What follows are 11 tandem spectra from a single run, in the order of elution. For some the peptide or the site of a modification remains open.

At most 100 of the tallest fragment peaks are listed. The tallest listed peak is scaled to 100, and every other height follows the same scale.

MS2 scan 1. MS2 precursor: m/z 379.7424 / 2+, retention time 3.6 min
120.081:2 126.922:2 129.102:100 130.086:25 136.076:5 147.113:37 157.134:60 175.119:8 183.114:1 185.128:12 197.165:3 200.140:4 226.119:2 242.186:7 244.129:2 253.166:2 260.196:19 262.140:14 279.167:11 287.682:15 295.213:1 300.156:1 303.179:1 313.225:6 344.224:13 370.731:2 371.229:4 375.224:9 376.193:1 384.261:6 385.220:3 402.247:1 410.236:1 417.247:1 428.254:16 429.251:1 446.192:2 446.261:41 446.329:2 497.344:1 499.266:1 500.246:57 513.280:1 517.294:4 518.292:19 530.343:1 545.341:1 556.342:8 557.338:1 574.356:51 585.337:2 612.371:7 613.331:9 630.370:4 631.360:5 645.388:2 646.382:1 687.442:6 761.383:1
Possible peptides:
1) ALKAIDK (very likely)
Mods: none
Identified fragments:
129.102  y1-H2O
157.134  a2
574.356  y5
446.261  y4
147.113  y1
130.086  y1-NH3
428.254  y4-H2O
287.682  y5²⁺
262.140  y2
344.224  y6²⁺
185.128  b2
279.167  y5-NH3²⁺
375.224  y3
556.342  y5-H2O
242.186  LK internal
612.371  b6
687.442  y6
384.261  b4
313.225  b3
200.140  KA internal
371.229  parent-NH3²⁺
244.129  y2-H2O
295.213  b3-H2O
497.344  b5
300.156  AID internal

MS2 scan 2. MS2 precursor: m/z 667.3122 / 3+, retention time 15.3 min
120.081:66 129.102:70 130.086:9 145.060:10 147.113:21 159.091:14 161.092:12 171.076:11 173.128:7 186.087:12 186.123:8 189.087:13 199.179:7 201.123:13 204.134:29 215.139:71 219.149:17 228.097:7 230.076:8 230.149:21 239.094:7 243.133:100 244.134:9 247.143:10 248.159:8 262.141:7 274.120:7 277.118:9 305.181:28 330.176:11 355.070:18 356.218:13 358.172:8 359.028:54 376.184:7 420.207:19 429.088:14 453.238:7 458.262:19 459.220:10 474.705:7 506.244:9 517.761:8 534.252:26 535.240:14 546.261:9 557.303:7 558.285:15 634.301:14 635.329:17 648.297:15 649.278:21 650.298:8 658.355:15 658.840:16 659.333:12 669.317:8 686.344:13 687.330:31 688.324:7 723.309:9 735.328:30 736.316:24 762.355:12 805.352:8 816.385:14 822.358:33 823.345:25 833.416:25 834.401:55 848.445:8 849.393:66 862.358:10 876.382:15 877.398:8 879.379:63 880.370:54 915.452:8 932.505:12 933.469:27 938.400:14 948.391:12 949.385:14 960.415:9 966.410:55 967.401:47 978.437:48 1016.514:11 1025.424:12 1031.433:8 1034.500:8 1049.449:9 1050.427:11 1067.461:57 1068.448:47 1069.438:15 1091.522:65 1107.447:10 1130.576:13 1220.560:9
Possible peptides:
1) TKN(+0.98)NVEFVTSGSSNNDTGK (toss-up)
2) TKNN(+0.98)VEFVTSGSSNNDTGK (toss-up)
Same sequence; the site is what is uncertain.
Identified fragments, taking the likeliest candidate:
129.102  y1-H2O
120.081  immonium F
879.379  y9
1067.461  y11
966.410  y10
834.401  b7
822.358  y8
687.330  b6
735.328  y7
204.134  y2
305.181  y3
933.469  b8
534.252  y5
230.149  b2
147.113  y1
420.207  y4
558.285  b5
648.297  y6
949.385  y10-NH3
816.385  b7-H2O
948.391  y10-H2O
762.355  y15-H2O²⁺
659.333  a6
1016.514  b9-H2O
1050.427  y11-NH3
459.220  b4
862.358  y9-NH3
1049.449  y11-H2O
130.086  y1-NH3
669.317  b6-H2O
358.172  KN(+0.98)N internal
915.452  b8-H2O
517.761  b9²⁺
186.123  y2-H2O
474.705  y10-H2O²⁺
376.184  VEF internal

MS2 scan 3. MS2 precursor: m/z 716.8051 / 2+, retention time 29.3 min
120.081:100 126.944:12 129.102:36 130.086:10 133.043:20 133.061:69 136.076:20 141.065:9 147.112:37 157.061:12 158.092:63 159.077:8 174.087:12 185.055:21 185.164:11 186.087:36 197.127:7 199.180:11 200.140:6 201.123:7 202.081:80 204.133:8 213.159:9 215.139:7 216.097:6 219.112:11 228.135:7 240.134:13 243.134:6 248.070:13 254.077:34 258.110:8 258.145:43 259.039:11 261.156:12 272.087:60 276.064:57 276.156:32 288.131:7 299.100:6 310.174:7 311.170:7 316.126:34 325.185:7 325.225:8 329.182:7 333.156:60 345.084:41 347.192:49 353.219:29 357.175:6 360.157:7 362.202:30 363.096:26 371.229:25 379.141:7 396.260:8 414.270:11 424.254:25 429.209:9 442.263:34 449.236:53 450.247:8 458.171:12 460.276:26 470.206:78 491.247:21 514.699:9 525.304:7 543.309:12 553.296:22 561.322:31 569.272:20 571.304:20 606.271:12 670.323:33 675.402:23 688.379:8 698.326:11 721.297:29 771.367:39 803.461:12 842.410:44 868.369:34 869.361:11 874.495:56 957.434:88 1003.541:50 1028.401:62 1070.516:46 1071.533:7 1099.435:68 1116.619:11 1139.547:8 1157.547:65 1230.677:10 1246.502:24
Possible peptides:
1) NAFAC(+57.02)FDDEGTGK via the M+1 peak (very likely)
Mods: carbamidomethylation on C5
Identified fragments:
120.081  immonium F
1099.435  y10
158.092  a2
1028.401  y9
333.156  b3
147.112  y1
129.102  y1-H2O
186.087  b2
316.126  b3-NH3
868.369  y8
362.202  y4
721.297  y7
1246.502  y11
491.247  y5
133.043  immonium C(cam)
606.271  y6
130.086  y1-NH3
514.699  y9²⁺
204.133  y2
379.141  FAC(+57.02) internal
216.097  GTG internal

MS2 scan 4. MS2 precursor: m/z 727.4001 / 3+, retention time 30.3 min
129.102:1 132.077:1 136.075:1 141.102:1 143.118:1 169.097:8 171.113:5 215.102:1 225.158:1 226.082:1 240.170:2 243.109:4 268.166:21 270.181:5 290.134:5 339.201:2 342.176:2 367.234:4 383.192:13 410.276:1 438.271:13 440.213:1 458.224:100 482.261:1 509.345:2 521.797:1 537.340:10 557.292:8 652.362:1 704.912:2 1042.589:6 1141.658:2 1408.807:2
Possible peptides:
1) NQVPTASAPAVVPSGDKIGVAAK via the M+3 peak (toss-up)
Identified fragments:
1042.589  y11
243.109  b2
1408.807  y15
704.912  y15²⁺
342.176  b3
1141.658  y12
226.082  b2-NH3
129.102  y1-H2O
521.797  y11²⁺

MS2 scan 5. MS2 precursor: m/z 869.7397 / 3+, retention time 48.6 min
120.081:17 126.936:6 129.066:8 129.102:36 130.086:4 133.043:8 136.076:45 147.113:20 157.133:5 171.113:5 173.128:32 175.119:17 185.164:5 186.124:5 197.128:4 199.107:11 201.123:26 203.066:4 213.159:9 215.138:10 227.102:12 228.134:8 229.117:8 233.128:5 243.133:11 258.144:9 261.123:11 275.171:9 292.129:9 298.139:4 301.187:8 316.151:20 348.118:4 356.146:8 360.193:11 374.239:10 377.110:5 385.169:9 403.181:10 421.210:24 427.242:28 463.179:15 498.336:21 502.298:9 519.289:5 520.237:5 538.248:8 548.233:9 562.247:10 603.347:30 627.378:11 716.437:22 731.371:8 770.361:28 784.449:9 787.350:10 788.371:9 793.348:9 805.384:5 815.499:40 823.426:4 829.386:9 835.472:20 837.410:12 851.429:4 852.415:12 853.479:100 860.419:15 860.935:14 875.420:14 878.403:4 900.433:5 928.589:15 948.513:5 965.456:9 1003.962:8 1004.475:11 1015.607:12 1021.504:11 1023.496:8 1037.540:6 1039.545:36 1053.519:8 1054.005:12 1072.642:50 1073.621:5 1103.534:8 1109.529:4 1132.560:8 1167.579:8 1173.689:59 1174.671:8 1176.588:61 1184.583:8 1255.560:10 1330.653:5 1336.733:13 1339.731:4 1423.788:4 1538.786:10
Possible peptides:
1) LENDSEVLC(+57.02)SEYQGEPEEPIIR via the M+1 peak (very likely)
Mods: carbamidomethylation on C9
Identified fragments:
853.479  y7
136.076  immonium Y
1039.545  y9
427.242  y7²⁺
498.336  y4
316.151  SEV internal
835.472  y7-H2O
175.119  y1
627.378  y5
243.133  b2
215.138  a2
787.350  b7
1167.579  y10
356.146  EPE internal
133.043  immonium C(cam)
1330.653  y11
377.110  C(+57.02)SE internal
900.433  b8
298.139  SEV-H2O internal

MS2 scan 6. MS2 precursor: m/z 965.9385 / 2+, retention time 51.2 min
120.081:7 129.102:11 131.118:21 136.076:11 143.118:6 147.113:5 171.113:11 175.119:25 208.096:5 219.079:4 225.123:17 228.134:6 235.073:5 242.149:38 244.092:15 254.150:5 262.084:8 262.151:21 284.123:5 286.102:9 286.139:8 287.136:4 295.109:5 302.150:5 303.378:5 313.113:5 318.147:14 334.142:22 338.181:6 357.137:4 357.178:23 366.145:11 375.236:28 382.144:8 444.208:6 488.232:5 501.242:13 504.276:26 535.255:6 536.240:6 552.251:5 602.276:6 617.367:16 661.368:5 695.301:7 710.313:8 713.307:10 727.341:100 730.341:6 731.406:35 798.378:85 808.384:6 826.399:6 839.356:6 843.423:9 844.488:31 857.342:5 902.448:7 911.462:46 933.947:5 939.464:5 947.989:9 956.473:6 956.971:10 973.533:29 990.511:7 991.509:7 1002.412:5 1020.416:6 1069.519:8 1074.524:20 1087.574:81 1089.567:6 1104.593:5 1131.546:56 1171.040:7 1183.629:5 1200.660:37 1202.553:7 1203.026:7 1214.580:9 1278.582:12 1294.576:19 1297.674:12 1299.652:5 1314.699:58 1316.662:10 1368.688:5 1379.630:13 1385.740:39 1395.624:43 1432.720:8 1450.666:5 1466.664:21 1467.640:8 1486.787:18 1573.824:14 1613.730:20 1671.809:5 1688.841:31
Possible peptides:
1) VAM(+15.99)FATM(+31.99)GYIAPEYYR (very likely)
Mods: oxidation on M3 and dioxidation on M7
Identified fragments:
727.341  y5
798.378  y6
1131.546  y9
911.462  y7
1395.624  y11
175.119  y1
1466.664  y12
1074.524  y8
1613.730  y13
1294.576  y10
318.147  b3
501.242  y3
366.145  AM(+15.99)F internal
171.113  b2
136.076  immonium Y
710.313  y5-NH3
120.081  immonium F
143.118  a2
338.181  y2
1020.416  b9
254.150  b3-CH4SO
1002.412  b9-H2O

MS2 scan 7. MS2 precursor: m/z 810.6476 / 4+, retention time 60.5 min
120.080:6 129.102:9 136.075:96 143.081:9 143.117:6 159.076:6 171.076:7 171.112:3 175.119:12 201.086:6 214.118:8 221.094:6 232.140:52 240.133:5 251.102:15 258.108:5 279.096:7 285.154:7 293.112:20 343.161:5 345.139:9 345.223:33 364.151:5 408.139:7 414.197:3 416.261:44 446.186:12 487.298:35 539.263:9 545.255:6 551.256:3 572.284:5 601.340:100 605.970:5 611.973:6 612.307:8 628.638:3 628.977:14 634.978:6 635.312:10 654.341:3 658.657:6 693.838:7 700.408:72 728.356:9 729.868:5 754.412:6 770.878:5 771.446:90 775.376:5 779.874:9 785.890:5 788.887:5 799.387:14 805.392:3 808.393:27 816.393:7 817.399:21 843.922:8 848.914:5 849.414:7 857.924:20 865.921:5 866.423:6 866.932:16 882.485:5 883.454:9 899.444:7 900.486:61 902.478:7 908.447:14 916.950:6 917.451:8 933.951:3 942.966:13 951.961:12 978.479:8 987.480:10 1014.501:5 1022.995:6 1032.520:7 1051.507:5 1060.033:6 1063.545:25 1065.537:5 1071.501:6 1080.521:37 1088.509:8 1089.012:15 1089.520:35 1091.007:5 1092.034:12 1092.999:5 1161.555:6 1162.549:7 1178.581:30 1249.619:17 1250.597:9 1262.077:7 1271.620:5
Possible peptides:
1) AAAEAHH(+15.99)KAIGSVDSNGVTSAADYEAVNAALGR (toss-up)
2) AAAEAH(+15.99)HKAIGSVDSNGVTSAADYEAVNAALGR (long shot)
Same sequence; the site is what is uncertain.
Identified fragments, taking the likeliest candidate:
601.340  y6
136.075  immonium Y
771.446  y8
700.408  y7
900.486  y9
232.140  y2
416.261  y4
1080.521  parent³⁺
487.298  y5
1089.520  b23²⁺ isotope
345.223  y3
1178.581  y11
1063.545  y10
293.112  YE internal
1249.619  y12
251.102  DY-CO internal
1089.012  b23²⁺
175.119  y1
345.139  SAAD internal
143.081  b2
883.454  y9-NH3
214.118  b3
917.451  b19²⁺ isotope
1162.549  y11-NH3 isotope
279.096  DY internal
408.139  DYE internal
285.154  AVN internal
1262.077  b26-NH3²⁺
143.117  IG-CO internal
159.076  SA internal
1161.555  y11-NH3
866.423  b18²⁺
754.412  y8-NH3
201.086  AE internal
916.950  b19²⁺
364.151  YEA internal
258.108  AAD internal
343.161  b4
572.284  b12-NH3²⁺
882.485  y9-H2O
171.112  IG internal
551.256  b6
414.197  b5

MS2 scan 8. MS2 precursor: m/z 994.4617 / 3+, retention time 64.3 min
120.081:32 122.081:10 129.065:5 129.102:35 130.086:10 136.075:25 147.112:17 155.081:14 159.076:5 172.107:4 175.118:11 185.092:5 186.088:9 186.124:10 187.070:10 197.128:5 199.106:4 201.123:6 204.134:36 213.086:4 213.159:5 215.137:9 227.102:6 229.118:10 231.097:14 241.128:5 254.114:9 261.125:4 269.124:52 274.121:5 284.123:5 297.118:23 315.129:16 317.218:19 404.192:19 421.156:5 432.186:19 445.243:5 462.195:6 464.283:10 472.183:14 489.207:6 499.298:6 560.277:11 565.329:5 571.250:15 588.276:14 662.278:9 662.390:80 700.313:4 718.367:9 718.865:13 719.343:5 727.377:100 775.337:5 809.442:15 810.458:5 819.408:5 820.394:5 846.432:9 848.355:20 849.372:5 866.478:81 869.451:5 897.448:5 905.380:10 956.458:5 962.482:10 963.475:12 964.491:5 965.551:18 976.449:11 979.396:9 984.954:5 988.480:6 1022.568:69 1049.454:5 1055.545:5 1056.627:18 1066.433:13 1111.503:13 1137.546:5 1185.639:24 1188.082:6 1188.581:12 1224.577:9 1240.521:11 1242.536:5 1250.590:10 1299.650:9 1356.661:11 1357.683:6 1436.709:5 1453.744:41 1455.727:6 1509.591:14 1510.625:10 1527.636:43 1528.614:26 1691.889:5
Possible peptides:
1) EGQFSMKDSTETGEPGNYGVGFPTFLGK via the M+1 peak (near certain)
Mods: none
Identified fragments:
727.377  y14²⁺
866.478  y8
662.390  y6
1022.568  y10
269.124  PGN internal
1527.636  b14
1453.744  y14
204.134  y2
129.102  y1-H2O
120.081  immonium F
136.075  immonium Y
1185.639  y11
297.118  b3-H2O
317.218  y3
432.186  PGNY internal
965.551  y9
147.112  y1
315.129  b3
809.442  y7
155.081  PG internal
231.097  TE internal
1509.591  b14-H2O
588.276  PGNYGV internal
718.865  y14-NH3²⁺
1240.521  b11
464.283  y4
187.070  b2
905.380  b8-H2O
1510.625  b14-NH3
130.086  y1-NH3
186.124  y2-H2O
718.367  y14-H2O²⁺
1299.650  y12
662.278  b12-H2O²⁺
186.088  GQ internal
462.195  b4
227.102  EP internal
489.207  PGNYG internal
1436.709  y14-NH3
820.394  y16²⁺
159.076  a2
1049.454  b20-NH3²⁺
565.329  y5
284.123  GEP internal
199.106  PT internal
213.086  TE-H2O internal

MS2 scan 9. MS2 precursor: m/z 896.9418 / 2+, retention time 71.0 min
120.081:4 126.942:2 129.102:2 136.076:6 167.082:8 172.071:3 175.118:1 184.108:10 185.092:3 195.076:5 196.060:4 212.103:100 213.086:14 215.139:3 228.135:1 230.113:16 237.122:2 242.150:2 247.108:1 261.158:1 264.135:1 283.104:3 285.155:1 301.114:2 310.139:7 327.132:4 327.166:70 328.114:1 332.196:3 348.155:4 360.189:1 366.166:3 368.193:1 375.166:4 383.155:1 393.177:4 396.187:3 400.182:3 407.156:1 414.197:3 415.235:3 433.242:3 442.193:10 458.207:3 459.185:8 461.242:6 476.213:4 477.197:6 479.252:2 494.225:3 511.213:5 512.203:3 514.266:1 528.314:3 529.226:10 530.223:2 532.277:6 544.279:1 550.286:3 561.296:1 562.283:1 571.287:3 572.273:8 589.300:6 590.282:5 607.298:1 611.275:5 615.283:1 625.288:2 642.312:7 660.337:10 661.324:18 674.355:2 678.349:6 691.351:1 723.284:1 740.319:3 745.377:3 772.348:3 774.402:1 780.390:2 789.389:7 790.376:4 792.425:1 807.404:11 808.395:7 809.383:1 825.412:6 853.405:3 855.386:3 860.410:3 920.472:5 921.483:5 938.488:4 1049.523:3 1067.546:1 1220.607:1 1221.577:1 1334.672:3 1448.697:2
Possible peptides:
1) QTYTLAFIEGNLDPNP (near certain)
Mods: none
Cleavage: one end was not made by the enzyme
Identified fragments:
212.103  b2-H2O
327.166  y3
661.324  b6-NH3
230.113  b2
213.086  b2-NH3
807.404  b7-H2O
442.193  y4
660.337  b6-H2O
808.395  b7-NH3
310.139  y3-NH3
678.349  b6
825.412  b7
136.076  immonium Y
477.197  b4-NH3
461.242  AFIE internal
589.300  b5-H2O
590.282  b5-NH3
921.483  b8-NH3
327.132  DPN internal
348.155  TYT-H2O internal
476.213  b4-H2O
120.081  immonium F
938.488  b8
393.177  b3
375.166  b3-H2O
1049.523  b9-H2O
855.386  y8
414.197  IEGN internal
215.139  TL internal
400.182  GNLD internal
494.225  b4
332.196  LAF internal
1334.672  b12-NH3
283.104  EGN-H2O internal
172.071  GN internal
366.166  TYT internal
433.242  TLAF internal
301.114  EGN internal
1448.697  b13-H2O
479.252  TYTL internal
607.298  b5
1221.577  b11-NH3
1067.546  b9
1220.607  b11-H2O
285.155  GNL internal
228.135  NL internal
261.158  FI internal

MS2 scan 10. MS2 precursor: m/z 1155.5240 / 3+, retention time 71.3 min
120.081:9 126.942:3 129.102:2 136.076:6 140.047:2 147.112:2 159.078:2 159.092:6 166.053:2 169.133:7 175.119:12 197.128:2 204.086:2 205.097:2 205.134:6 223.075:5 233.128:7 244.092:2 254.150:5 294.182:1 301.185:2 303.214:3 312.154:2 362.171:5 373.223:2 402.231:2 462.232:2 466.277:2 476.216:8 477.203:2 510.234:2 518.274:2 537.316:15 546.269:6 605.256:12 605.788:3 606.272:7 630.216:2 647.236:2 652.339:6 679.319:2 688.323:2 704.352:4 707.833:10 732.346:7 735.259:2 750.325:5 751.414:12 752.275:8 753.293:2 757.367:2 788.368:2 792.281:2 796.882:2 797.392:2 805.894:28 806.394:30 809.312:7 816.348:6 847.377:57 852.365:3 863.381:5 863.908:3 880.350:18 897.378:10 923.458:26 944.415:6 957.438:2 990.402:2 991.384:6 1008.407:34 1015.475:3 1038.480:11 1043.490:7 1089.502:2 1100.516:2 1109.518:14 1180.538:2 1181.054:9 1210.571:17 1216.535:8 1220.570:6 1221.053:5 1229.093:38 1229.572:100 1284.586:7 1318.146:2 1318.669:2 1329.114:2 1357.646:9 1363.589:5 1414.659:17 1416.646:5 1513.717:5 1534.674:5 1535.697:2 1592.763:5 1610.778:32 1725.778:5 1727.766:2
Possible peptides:
1) AFE(+14.02)NEM(+15.99)GAQPPFGFWDPVGFTADGDVDAYKR (toss-up)
Identified fragments:
1008.407  b9
1610.778  y15
806.394  y15²⁺ isotope
805.894  y15²⁺
923.458  y8
880.350  b8
1210.571  y11
1414.659  y13
537.316  y4
1109.518  y10
175.119  y1
751.414  y6
605.256  b5
1038.480  y9
707.833  y13²⁺
1357.646  y12
120.081  immonium F
476.216  b4
1284.586  y23-NH3²⁺
732.346  PPFGFW internal
169.133  PV-CO internal
809.312  b7
159.092  immonium W
944.415  b9-CH4SO
652.339  y5
546.269  PPFGF internal
1220.570  y22-NH3²⁺
816.348  b8-CH4SO
991.384  b9-NH3
136.076  immonium Y
254.150  PVG internal
750.325  PFGFWD internal
1513.717  y14
1592.763  y15-H2O
362.171  b3
605.788  y11²⁺
303.214  y2
244.092  NE internal
312.154  DPV internal
792.281  b7-NH3
990.402  b9-H2O
462.232  y8²⁺
796.882  y15-H2O²⁺
197.128  PV internal
757.367  y14²⁺
466.277  y3
205.097  FG internal
735.259  b6-NH3
679.319  y12²⁺

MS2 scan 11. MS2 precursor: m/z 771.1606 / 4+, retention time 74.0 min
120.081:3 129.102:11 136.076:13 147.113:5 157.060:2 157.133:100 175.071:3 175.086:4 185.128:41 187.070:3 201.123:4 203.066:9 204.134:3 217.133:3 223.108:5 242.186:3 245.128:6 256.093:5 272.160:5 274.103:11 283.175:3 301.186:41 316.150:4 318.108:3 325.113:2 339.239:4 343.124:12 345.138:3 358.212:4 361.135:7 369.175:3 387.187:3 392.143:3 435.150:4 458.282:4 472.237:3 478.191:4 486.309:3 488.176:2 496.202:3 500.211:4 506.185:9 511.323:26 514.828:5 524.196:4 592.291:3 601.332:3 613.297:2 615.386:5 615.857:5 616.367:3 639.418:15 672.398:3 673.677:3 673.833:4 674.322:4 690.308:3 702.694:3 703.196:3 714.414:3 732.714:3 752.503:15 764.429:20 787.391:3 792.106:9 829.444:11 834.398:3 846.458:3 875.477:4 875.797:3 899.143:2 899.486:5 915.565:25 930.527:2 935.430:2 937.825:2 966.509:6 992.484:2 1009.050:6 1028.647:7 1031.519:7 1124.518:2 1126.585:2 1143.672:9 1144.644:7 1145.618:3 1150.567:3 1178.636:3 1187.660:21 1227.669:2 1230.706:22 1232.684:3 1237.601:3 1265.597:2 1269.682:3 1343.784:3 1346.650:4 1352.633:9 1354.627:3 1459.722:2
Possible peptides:
1) ALSDASYPFIKDIDW(+15.99)LSDIYLKPLPGK (likely)
Identified fragments:
157.133  a2
185.128  b2
301.186  y3
511.323  y5
915.565  y8
1230.706  y11
1187.660  y20²⁺
764.429  y13-H2O²⁺
639.418  y6
752.503  y7
136.076  immonium Y
129.102  y1-H2O
274.103  SDA internal
792.106  y20³⁺
203.066  SD internal
1143.672  y10
361.135  SDAS internal
1028.647  y9
245.128  PF internal
1009.050  y17²⁺
966.509  y25³⁺
615.857  y11²⁺
514.828  y9²⁺
272.160  b3
147.113  y1
256.093  SDA-H2O internal
201.123  LS internal
316.150  LSD internal
358.212  PFI internal
458.282  y8²⁺
875.477  y22³⁺
339.239  LKP internal
204.134  y2
283.175  y3-H2O
472.237  KDID internal
846.458  y21³⁺
387.187  b4
120.081  immonium F
369.175  b4-H2O
1343.784  y12
217.133  PF-CO internal
175.071  SD-CO internal
714.414  PFIKDI internal
690.308  b7-H2O
242.186  IK internal
672.398  y12²⁺
486.309  PFIK internal
601.332  PFIKD internal
187.070  DA internal
318.108  DW(+15.99) internal
899.143  y23³⁺

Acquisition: The peptides result from digestion with trypsin. The experiment used HCD for fragmentation.